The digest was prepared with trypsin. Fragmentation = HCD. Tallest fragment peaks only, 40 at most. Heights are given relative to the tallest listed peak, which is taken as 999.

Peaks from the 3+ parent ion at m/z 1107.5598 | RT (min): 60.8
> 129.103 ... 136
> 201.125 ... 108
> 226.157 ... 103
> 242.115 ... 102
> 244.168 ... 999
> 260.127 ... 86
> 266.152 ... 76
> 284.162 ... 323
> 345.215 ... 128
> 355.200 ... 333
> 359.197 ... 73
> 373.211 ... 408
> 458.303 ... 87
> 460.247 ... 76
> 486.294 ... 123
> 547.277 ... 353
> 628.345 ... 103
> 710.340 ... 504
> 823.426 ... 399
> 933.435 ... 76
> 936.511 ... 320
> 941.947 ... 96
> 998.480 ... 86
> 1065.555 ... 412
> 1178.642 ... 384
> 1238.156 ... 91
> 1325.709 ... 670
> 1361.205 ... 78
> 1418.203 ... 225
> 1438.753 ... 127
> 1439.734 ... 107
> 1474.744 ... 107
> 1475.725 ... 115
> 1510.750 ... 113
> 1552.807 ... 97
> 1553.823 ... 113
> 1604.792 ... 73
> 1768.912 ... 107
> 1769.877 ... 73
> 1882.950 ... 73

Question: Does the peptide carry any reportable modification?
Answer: No, there is none to report.

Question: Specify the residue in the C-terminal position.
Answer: K, lysine.

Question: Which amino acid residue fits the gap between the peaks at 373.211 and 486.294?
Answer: gap=113.083; residue=leucine or isoleucine (L/I); residue mass=113.084

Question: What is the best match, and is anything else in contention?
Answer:
1. ISTAIDDMEAYTKLTDNIFLEILYSTDPK	0.99

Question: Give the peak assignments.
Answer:
- 129.103: y1-H2O
- 201.125: b2
- 226.157: y2-H2O
- 242.115: internal-STA-H2O
- 244.168: y2
- 260.127: internal-STA
- 284.162: b3-H2O
- 345.215: a4
- 355.200: b4-H2O
- 359.197: y3
- 373.211: b4
- 458.303: a5
- 460.247: y4
- 486.294: b5
- 547.277: y5
- 710.340: y6
- 823.426: y7
- 933.435: b17-NH3++
- 936.511: y8
- 941.947: b17++
- 1065.555: y9
- 1178.642: y10
- 1325.709: y11
- 1418.203: y24++
- 1474.744: y25++
- 1768.912: y15

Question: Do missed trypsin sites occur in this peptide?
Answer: Missed cleavage count: 1; located after K13.